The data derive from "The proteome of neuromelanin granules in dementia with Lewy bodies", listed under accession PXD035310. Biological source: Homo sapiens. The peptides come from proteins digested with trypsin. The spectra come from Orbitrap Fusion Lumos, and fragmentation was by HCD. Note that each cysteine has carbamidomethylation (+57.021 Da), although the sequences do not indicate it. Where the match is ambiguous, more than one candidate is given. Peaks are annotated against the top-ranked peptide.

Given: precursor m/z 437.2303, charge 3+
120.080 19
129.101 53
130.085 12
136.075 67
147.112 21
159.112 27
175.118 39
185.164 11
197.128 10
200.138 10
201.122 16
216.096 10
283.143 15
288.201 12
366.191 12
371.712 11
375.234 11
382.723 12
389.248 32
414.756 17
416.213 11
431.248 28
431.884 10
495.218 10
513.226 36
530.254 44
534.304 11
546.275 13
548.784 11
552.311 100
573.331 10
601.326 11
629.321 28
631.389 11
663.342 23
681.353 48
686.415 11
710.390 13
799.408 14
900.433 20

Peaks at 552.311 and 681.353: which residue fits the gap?
It works out to 129.042, which fits glutamate (E) (residue mass 129.043).

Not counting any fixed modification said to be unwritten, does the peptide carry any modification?
The answer is no.

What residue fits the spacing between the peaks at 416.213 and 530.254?
A gap of 114.041 fits asparagine (N), residue mass 114.043.

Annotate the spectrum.
y4 = 552.311 | imm. Y = 136.075 | y5 = 681.353 | b5 = 530.254 | y1 = 175.118 | b5-NH3 = 513.226 | y3 = 389.248 | b6 = 629.321 | y5-H2O = 663.342 | y2 = 288.201 | b4 = 416.213 | a6 = 601.326 | y4-H2O = 534.304 | b2 = 200.138

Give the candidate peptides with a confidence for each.
KASENVEYTLR 0.99

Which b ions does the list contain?
b2, b4, b5 and b6.